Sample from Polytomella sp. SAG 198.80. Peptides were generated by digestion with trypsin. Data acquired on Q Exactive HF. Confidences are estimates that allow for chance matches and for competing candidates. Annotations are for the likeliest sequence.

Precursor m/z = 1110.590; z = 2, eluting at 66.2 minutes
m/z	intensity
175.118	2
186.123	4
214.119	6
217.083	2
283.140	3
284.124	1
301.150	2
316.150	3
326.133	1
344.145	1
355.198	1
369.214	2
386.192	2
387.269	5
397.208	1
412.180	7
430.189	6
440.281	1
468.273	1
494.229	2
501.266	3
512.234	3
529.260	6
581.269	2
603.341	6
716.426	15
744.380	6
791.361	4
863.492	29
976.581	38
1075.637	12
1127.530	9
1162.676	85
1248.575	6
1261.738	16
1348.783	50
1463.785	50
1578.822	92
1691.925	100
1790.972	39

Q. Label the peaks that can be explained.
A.
- 175.118: y1
- 186.123: a2
- 214.119: b2
- 217.083: SE internal
- 283.140: b3-H2O
- 284.124: b3-NH3
- 301.150: b3
- 316.150: VSE internal
- 344.145: LDD internal
- 387.269: y3
- 412.180: b4-H2O
- 430.189: b4
- 501.266: a5
- 512.234: b5-NH3
- 529.260: b5
- 603.341: y5
- 716.426: y6
- 863.492: y7
- 976.581: y8
- 1075.637: y9
- 1127.530: b11-H2O
- 1162.676: y10
- 1261.738: y11
- 1348.783: y12
- 1463.785: y13
- 1578.822: y14
- 1691.925: y15
- 1790.972: y16

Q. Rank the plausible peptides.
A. NVSEVLDDSVSVLFLTDIVR
Posterior probability: 99%
Alternatives: none close